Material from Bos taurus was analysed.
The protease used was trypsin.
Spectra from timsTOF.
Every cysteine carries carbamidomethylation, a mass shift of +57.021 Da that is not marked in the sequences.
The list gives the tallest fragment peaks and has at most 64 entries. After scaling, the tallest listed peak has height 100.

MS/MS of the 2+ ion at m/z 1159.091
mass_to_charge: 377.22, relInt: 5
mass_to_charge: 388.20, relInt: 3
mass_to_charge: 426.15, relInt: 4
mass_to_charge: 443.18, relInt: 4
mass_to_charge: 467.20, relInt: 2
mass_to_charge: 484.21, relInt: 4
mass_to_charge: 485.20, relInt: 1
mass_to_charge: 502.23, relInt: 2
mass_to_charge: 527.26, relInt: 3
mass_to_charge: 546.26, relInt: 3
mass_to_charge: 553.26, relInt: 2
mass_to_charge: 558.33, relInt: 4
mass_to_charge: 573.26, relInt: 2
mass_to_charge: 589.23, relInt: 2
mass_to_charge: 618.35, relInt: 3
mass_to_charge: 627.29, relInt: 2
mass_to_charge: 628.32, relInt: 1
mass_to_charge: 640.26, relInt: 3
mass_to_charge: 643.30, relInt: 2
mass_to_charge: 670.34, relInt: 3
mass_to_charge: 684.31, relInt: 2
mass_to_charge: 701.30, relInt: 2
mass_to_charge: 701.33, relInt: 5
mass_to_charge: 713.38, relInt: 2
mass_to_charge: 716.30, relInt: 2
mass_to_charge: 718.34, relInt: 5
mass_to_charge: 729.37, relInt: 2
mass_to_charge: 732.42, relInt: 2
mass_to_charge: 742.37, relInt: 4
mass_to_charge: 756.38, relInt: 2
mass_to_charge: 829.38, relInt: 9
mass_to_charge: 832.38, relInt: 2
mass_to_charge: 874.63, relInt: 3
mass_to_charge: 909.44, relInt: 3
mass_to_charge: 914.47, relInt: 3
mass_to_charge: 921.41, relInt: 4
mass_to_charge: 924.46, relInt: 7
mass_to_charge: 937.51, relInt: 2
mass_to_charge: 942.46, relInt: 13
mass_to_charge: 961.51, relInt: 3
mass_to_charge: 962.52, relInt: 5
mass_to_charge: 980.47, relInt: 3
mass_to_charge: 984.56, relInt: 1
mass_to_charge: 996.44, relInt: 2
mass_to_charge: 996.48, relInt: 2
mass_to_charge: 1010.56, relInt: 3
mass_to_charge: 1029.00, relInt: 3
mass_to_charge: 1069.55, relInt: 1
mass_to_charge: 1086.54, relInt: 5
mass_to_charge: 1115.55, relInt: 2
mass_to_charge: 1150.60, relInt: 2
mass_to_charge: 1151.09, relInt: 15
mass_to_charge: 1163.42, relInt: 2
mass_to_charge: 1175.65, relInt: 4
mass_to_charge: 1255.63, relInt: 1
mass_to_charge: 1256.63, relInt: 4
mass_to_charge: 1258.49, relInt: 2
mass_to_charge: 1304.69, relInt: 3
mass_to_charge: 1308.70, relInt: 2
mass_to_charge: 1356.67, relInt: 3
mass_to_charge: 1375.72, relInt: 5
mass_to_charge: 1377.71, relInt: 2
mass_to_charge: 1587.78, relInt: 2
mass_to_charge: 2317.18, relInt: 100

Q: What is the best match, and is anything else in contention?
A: WDLSAQQIAELTTELIEQTK
Certainty: 0.99

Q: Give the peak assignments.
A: {"2317.18": "prec", "942.46": "b8", "829.38": "b7", "924.46": "b8-H2O", "1375.72": "y12", "1175.65": "y10", "484.21": "b4-H2O", "914.47": "a8", "961.51": "y8", "1356.67": "b12", "1304.69": "y11", "618.35": "y5", "573.26": "b5", "502.23": "b4", "996.48": "b9-NH3", "1255.63": "b11"}